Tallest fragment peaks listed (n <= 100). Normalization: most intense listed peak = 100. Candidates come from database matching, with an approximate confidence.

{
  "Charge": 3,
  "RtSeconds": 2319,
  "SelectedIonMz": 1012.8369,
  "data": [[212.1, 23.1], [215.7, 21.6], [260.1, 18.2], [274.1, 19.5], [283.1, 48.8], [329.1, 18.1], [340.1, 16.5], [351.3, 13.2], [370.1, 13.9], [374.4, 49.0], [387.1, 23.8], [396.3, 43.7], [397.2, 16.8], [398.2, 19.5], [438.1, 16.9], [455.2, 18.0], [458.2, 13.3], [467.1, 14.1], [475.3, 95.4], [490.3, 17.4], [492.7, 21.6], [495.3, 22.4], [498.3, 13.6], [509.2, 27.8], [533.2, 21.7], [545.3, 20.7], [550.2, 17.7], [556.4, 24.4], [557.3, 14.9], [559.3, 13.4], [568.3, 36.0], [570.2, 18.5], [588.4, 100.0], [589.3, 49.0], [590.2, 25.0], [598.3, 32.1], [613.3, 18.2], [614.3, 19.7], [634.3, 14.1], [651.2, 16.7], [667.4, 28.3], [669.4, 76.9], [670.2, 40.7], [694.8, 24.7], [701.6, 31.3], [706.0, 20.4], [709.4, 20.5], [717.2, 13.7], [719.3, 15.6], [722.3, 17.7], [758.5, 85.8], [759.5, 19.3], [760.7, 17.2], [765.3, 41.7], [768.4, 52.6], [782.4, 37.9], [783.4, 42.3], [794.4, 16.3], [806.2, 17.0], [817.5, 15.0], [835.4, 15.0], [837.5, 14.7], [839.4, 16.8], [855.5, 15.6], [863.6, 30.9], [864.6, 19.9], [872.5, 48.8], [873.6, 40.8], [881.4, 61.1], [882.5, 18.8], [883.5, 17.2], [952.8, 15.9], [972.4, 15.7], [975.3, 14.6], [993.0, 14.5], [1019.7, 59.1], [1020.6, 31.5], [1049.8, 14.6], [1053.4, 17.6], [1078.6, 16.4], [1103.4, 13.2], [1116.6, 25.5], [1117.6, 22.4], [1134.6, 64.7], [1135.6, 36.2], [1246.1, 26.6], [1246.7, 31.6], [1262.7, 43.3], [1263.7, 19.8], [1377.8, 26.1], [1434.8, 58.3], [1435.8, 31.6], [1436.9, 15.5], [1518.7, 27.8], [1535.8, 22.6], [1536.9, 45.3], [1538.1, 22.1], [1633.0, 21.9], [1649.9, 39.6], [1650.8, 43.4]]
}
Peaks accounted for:
260.1  y2
351.3  y6++
374.4  y3
387.1  b4
475.3  y4
588.4  y5
589.3  y5 13C
598.3  b6
669.4  b7
670.2  b7 13C
701.6  y6
758.5  y7
759.5  y7 13C
768.4  y14++
782.4  b8
855.5  y8-NH3
872.5  y8
881.4  b9
882.5  b9 13C
1019.7  y9
1020.6  y9 13C
1078.6  y20++
1116.6  y10-H2O
1134.6  y10
1135.6  y10 13C
1262.7  y11
1263.7  y11 13C
1377.8  y12
1434.8  y13
1435.8  y13 13C
1535.8  y14
1649.9  y15
1650.8  y15 13C
Match: LTGDPNAIVATGNYNTGDQDFNGILTNIK, 99%
Elemental formula: C131H206N36O47; Precursor error: +1.7 ppm; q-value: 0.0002; Residues the ladder does not order: L1-D4, P5-N6, A10-Y14, I28-K29

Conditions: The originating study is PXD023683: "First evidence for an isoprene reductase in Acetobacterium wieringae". Conditions of this sample: organism: enrichment culture (Acetobacterium wieringae and Comamonas sp.); material: cells; medium: H2/bicarbonate minimal medium; treatment: no isoprene; time: 10 days. Proteins were proteolysed with trypsin. Which instrument and fragmentation? Orbitrap Fusion Lumos and HCD. Low-resolution MS/MS; allow 0.5 m/z on fragment masses.